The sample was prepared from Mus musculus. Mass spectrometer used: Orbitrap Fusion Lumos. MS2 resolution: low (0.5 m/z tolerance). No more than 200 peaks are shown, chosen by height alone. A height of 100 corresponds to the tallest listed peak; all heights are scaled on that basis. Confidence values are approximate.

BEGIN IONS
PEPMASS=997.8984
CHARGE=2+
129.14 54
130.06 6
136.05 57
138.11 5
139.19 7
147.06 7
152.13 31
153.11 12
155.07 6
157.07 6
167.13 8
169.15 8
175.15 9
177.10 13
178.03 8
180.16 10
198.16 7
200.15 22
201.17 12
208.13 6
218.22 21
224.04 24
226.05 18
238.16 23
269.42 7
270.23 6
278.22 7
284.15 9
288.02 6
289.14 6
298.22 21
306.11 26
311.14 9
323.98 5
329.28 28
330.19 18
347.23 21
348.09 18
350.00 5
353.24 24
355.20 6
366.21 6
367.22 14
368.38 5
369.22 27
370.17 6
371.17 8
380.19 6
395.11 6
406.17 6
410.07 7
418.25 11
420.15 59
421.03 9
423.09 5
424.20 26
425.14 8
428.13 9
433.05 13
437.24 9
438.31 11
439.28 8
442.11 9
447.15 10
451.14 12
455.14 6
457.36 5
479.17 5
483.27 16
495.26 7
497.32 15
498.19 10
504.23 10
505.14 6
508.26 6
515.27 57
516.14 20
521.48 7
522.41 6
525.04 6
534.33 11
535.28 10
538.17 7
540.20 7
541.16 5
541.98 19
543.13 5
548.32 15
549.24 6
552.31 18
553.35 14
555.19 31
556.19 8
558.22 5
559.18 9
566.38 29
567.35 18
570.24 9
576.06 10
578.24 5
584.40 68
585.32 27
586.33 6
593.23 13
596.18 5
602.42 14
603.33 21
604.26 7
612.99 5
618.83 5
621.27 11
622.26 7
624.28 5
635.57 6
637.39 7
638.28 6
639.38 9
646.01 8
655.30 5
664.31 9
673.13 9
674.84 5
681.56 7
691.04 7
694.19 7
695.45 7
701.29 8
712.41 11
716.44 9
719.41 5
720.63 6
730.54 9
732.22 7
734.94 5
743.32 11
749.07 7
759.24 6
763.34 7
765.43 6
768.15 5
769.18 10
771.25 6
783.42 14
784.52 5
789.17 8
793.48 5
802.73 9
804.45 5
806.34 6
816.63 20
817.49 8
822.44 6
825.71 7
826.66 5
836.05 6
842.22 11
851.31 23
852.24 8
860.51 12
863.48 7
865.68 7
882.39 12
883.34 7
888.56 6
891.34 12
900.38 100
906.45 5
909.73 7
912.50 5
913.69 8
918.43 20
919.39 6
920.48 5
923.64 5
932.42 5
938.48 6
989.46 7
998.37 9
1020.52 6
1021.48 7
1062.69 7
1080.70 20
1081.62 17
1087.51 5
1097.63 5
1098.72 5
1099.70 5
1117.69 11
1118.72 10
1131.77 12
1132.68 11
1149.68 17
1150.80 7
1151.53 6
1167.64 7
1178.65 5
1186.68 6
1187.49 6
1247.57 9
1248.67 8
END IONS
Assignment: S(ph)PGEAKS(ph)PAEAKS(ph)PAEAK
Confidence: 0.99
Other contenders: -
Theoretical neutral mass: 1993.7836 Da
Mass error: -0.7 ppm
Bonds covered: 7 of 17
Source protein: Neurofilament heavy polypeptide (Nefh, P19246)
Protein positions: 745-762
Species: Mus musculus
Stretches of unproven order: S1-E4, A5-S7, P8-S13
Annotated peaks: 584.40 y6-H3PO4, 515.27 y5, 129.14 y1-H2O, 585.32 y6-H3PO4 13C, 424.20 b5-H3PO4, 353.24 b4-H3PO4, 224.04 b3-H3PO4, 200.15 y2-H2O, 218.22 y2, 347.23 y3, 1080.70 y11-H3PO4, 516.14 y5 13C, 552.31 b6-H3PO4, 783.42 y8-H3PO4, 433.05 b4-H2O, 451.14 b4, 418.25 y4, 712.41 y7-H3PO4, 504.23 b5-H2O, 1247.57 y12-H3PO4, 664.31 y6-H2O or y12-H2O^2, 167.13 b2-H3PO4, 425.14 b5-H3PO4 13C, 1248.67 y12-H3PO4 13C, 147.06 y1, 1178.65 y11, 784.52 y8-H3PO4 13C, 719.41 b7-H3PO4, 1087.51 b11-H3PO4, 912.50 y9-H3PO4